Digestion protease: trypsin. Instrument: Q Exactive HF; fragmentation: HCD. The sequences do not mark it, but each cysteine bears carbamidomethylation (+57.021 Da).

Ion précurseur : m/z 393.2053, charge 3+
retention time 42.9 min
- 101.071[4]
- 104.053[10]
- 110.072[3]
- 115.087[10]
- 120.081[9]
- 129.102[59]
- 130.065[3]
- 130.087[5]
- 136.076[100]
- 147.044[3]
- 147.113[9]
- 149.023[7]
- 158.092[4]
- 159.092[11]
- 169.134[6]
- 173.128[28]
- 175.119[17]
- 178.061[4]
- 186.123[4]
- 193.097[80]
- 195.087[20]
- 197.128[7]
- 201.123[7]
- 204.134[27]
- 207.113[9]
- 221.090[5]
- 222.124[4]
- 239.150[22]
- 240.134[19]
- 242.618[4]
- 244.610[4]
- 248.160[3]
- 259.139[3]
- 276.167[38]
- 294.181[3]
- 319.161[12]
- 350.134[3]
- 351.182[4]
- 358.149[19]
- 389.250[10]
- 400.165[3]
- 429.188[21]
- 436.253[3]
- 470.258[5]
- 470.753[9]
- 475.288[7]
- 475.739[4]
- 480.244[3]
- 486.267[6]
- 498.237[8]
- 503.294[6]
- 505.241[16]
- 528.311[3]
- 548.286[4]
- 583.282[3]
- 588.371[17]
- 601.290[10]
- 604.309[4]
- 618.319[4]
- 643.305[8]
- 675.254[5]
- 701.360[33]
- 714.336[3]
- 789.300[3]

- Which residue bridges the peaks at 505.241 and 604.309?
  The residue matching the gap of 99.068 is valine (V), residue mass 99.068.

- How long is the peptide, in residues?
  A total of 10 residues.

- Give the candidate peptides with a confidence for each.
  1) GYQKPVWDGK (0.99)

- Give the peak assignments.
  {"136.08": "Imm-Y", "193.10": "a2+", "129.10": "y1-H2O+", "701.36": "y6+", "204.13": "y2+", "505.24": "y4+", "319.16": "y3+", "159.09": "Imm-W", "147.11": "y1+", "498.24": "int(PVWD)", "197.13": "int(PV)", "169.13": "int(PV-CO)", "470.26": "y8-H2O++", "130.09": "y1-NH3+", "221.09": "b2+", "101.07": "Imm-Q", "186.12": "y2-H2O+", "604.31": "y5+", "351.18": "y6++", "244.61": "y4-NH3++"}

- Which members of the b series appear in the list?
  b2.

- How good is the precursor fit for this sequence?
  Against the calculated m/z of 393.2049, the error is +1.1 ppm.

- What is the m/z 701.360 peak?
  m/z 701.360 represents y6+, namely the last 6 residues (PVWDGK), charge 1+.